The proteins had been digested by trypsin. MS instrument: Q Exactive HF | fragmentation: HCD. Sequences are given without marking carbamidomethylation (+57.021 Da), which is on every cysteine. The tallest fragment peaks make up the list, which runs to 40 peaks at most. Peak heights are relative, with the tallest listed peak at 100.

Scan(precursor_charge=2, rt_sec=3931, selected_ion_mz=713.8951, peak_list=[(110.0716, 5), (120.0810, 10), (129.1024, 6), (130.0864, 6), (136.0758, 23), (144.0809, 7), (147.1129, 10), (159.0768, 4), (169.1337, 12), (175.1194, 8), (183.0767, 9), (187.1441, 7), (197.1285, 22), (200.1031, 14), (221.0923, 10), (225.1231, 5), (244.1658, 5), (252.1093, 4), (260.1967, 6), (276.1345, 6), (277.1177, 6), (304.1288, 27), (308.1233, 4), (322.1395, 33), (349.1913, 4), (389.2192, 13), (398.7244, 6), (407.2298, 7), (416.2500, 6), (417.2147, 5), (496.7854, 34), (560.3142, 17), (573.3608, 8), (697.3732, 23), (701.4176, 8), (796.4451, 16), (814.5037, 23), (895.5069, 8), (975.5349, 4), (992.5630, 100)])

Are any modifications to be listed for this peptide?
No, there is none to report.

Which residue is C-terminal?
R, arginine.

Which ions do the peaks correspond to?
| m/z | ion |
|---|---|
| 175.1194 | y1 |
| 560.3142 | y6 |
| 697.3732 | y7 |
| 349.1913 | y7(2+) |
| 796.4451 | y8 |
| 398.7244 | y8(2+) |
| 895.5069 | y9 |
| 992.5630 | y10 |
| 496.7854 | y10(2+) |
| 221.0923 | b2 |
| 322.1395 | b3 |
| 975.5349 | y10-NH3 |
| 304.1288 | b3-H2O |
| 417.2147 | b4-H2O |
| 159.0768 | internal GT |
| 169.1337 | internal PV-CO |
| 197.1285 | internal PV |
| 110.0716 | H immonium |
| 136.0758 | Y immonium |

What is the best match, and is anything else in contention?
YGTIPVVHGTGGLR (99%)

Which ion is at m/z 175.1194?
The peak at m/z 175.1194 is assigned to y1, which represents the last residue (R), charge 1+.

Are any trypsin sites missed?
No.

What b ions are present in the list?
b2 and b3.

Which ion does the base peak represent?
Peak at m/z 992.5630, assigned y10: the last 10 residues (PVVHGTGGLR), charge 1+.